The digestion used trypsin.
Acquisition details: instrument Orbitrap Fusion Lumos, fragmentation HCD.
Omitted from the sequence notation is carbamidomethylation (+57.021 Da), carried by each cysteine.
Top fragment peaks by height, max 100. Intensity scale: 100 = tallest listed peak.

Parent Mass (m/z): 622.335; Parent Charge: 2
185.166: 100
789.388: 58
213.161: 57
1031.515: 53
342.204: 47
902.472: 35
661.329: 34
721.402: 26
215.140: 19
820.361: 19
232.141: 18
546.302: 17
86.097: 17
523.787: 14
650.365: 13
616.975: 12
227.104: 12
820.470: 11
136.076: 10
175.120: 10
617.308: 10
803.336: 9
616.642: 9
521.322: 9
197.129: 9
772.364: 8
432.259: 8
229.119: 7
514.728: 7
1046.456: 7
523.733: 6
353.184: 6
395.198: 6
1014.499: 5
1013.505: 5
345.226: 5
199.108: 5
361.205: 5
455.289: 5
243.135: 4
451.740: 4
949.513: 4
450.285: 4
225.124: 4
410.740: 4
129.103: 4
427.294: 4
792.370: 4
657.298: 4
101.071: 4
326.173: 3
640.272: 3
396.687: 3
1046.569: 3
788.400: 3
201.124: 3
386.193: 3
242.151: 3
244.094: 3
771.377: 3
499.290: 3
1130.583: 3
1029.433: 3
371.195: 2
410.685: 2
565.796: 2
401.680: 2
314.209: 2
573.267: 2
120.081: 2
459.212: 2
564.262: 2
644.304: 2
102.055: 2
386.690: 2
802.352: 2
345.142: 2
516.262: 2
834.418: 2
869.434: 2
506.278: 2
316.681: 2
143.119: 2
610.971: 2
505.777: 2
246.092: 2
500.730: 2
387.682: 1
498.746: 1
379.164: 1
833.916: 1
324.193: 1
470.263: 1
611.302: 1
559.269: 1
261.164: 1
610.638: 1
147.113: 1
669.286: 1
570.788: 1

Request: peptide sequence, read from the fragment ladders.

The precursor has m/z 622.335 and charge 2+, which gives a neutral mass of 1242.655 Da.

y series read C-terminus first; origin at water plus a proton (19.018):
y1 175.120: +156.102 = R
y2 232.141: +57.021 = G
y3 345.226: +113.085 = L/I
y4 432.259: +87.033 = S
y5 546.302: +114.043 = N
y6 661.329: +115.027 = D
y7 789.388: +128.059 = Q
y8 902.472: +113.084 = L/I
y9 1031.515: +129.043 = E
y10 1130.583: +99.068 = V
Mass difference, last y ion to MH+: 113.08 = L/I

We read the b series from the N-terminus, starting from a proton (1.007):
b2 213.161: +212.154 = tentatively L/I + V, order unknown
b3 342.204: +129.043 = E
b4 455.289: +113.085 = L/I

Matched peptide: LVEIQDNSIGR. Calculated mass: 1242.657 Da. The mass differences alone cannot distinguish L from I.

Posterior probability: 99%
Assigned peaks:
y1	175.120
y2	232.141
y3	345.226
y4	432.259
y5	546.302
y6	661.329
y7	789.388
y7^2	395.198
y8	902.472
y8^2	451.740
y9	1031.515
y9^2	516.262
y10	1130.583
y10^2	565.796
b2	213.161
b3	342.204
b4	455.289
y6-NH3	644.304
y7-H2O	771.377
y7-NH3	772.364
y7-H2O^2	386.193
y9-H2O	1013.505
y9-NH3	1014.499
b3-H2O	324.193
a2	185.166
a3	314.209
a4	427.294
internal SI	201.124
internal EI-CO	215.140
internal EI-H2O	225.124
internal VE	229.119
internal IQ	242.151
internal EI	243.135
internal QD	244.094
internal EIQ-H2O	353.184
internal EIQ	371.195
internal VEIQ	470.263
imm. L/I	86.097
imm. Q	101.071
imm. E	102.055
Further peaks fit a co-eluting peptide: QADREGYPEVAEAFKR (3+, m/z 622.64): y3 450.285, y4 521.322, y5 650.365, b6 657.298, y6 721.402, b7 820.361, y7 820.470, y8 949.513, b9 1046.456, y9 1046.569